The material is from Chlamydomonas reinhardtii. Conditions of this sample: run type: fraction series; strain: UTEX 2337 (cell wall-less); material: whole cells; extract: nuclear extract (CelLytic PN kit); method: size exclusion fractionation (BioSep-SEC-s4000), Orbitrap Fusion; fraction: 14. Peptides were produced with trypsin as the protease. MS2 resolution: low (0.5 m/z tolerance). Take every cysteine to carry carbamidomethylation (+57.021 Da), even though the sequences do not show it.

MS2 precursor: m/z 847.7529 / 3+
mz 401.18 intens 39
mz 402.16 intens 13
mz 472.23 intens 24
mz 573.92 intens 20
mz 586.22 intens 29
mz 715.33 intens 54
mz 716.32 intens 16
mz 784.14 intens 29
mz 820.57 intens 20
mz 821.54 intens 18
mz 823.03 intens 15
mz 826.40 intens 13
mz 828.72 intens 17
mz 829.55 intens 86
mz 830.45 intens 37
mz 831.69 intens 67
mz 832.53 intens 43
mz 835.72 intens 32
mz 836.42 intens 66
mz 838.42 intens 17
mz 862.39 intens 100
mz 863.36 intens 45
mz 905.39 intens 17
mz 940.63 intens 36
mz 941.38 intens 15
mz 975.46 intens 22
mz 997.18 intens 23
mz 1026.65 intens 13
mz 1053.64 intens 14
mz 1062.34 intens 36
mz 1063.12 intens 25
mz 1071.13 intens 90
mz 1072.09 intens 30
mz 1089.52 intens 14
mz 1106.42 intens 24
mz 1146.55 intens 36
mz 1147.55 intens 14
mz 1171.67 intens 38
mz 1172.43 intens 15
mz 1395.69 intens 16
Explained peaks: 401.18 (y3), 472.23 (y4), 573.92 (y10++), 586.22 (y5), 715.33 (y6), 716.32 (y6 13C), 784.14 (b14++), 862.39 (y7), 863.36 (y7 13C), 905.39 (b16-NH3++ or b16-H2O++), 940.63 (y16++), 975.46 (y8), 997.18 (y17++), 1026.65 (b18-H2O++), 1071.13 (b19++), 1089.52 (y9), 1106.42 (y19++), 1146.55 (y10), 1147.55 (y10 13C), 1171.67 (y20++), 1395.69 (b12)
Candidate sequences:
  QAMAFLYDKDLVGNLFENAPER (0.99)
Modifications: none
Mass error: -0.0 ppm
Explained intensity: 55%
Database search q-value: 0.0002
From protein: Large ribosomal subunit protein bL17c (CHLRE_02g108850v5, A8I3M4)
Location: 121-142
Measured neutral mass: 2540.237 Da